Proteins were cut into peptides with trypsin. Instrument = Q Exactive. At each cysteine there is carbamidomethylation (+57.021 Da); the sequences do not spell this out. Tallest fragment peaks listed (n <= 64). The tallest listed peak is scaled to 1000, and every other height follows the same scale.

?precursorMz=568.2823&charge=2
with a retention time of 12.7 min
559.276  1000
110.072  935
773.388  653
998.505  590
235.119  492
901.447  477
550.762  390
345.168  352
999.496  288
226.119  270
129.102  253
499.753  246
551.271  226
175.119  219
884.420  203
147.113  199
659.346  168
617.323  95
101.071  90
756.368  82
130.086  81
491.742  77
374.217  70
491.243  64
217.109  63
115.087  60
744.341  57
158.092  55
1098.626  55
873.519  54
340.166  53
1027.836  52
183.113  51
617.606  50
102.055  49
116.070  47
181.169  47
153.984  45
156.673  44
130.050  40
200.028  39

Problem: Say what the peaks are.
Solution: y1 = 175.119, y3 = 374.217, y6 = 659.346, y7 = 773.388, y8 = 901.447, y9 = 998.505, y9^2+ = 499.753, b2 = 235.119, y1-NH3 = 158.092, y7-NH3 = 756.368, y8-NH3 = 884.420, y9-NH3^2+ = 491.243, b2-H2O = 217.109, b3-H2O = 345.168, b7-H2O = 744.341, precursor-H2O^2+ = 559.276, int PQ = 226.119, imm. Q = 101.071, imm. E = 102.055, imm. H = 110.072, y9-NH3^2+ isotope = 491.742

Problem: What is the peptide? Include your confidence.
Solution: HPQNGVEAQR (0.99)

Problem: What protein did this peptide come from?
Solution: Formate dehydrogenase subunit alpha (BKP66_12515, A0AAP7N786), residues 961 to 970; it is shared, with other genes numbering 1.

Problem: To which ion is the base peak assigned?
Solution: m/z 559.276, ion precursor-H2O^2+, the whole peptide after loss of water.

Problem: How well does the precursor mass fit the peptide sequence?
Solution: The calculated m/z comes out at 568.2838, for an error of -2.6 ppm.